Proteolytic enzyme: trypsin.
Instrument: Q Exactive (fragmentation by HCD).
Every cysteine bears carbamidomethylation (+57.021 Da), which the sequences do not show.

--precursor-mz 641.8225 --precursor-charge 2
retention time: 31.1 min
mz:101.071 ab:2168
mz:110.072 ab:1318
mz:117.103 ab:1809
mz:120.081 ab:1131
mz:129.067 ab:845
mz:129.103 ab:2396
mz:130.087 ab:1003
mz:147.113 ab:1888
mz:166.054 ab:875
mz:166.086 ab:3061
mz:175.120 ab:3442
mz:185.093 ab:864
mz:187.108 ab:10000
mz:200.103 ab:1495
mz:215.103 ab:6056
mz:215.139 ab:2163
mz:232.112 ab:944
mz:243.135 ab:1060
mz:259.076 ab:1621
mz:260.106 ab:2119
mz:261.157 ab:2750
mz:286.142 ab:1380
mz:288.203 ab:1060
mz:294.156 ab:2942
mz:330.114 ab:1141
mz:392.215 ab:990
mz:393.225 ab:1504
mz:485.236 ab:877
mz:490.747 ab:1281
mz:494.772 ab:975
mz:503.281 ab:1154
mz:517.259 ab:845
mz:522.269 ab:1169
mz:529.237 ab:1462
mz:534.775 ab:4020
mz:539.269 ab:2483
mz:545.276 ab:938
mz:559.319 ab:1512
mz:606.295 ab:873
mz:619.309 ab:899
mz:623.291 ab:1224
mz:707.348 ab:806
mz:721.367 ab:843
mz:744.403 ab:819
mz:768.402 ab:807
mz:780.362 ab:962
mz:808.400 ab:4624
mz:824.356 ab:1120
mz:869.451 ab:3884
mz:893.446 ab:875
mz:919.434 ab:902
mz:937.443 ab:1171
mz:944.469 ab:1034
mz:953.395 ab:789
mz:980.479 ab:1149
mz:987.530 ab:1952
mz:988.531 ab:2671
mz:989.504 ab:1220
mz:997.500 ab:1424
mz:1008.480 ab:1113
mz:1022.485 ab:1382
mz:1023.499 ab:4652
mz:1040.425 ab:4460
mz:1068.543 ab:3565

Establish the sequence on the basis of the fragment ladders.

In neutral form, the 2+ precursor at m/z 641.8225 has a mass of 1281.630 Da.

The y ladder begins at 19.018 (water plus a proton) and is read from the C-terminus:
y1 147.113: +128.095 = K
y2 261.157: +114.044 = N
y4 503.281: +242.124 = a mass that would fit E + L/I, or K + N
y6 768.402: +265.121 = a mass that would fit H + Q
y7 869.451: +101.049 = T
y8 997.500: +128.049 = Q
y9 1068.543: +71.043 = A
Intact peptide (MH+) less the final y ion: 214.09 = a mass that would fit D + V

Beginning at a proton (1.007), read the b ions from the N-terminus:
b2 215.103: +214.096 = a mass that would fit D + V
b3 286.142: +71.039 = A
b 780.362: +494.220 = a stretch that the mass alone does not identify
b 893.446: +113.084 = L/I
b 1022.485: +129.039 = E
What is left from the last b ion to MH+ less water: 242.14 = a mass that would fit E + L/I, or K + N

Reading, N- to C-terminus: [214.096]AQT[265.121]LENK (unresolved stretches are given as masses). Leu and Ile weigh the same, so both are written L.

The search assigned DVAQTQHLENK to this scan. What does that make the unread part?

DV weighs 214.095, for the gap of 214.096.
QH weighs 265.117, for the gap of 265.121.
Its calculated mass is 1281.631 Da, and the precursor gives 1281.630.

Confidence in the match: 99%
Peak labels:
| m/z | ion |
|---|---|
| 187.108 | a2 |
| 215.103 | b2 |
| 534.775 | y9++ |
| 869.451 | y7 |
| 1068.543 | y9 |
| 261.157 | y2 |
| 129.103 | y1-H2O |
| 101.071 | imm Q |
| 147.113 | y1 |
| 997.500 | y8 |
| 1022.485 | b9 |
| 286.142 | b3 |
| 110.072 | imm H |
| 490.747 | y8-NH3++ |
| 503.281 | y4 |
| 980.479 | y8-NH3 |
| 130.087 | y1-NH3 |
| 780.362 | b7 |
| 893.446 | b8 |
| 768.402 | y6 |
Further peaks fit a co-eluting peptide: EM[Oxidation]AETTNGM[Oxidation]LR [z=2] - y1 175.120, y2 288.203, y6 707.348, y7 808.400, y8 937.443, y9 1008.480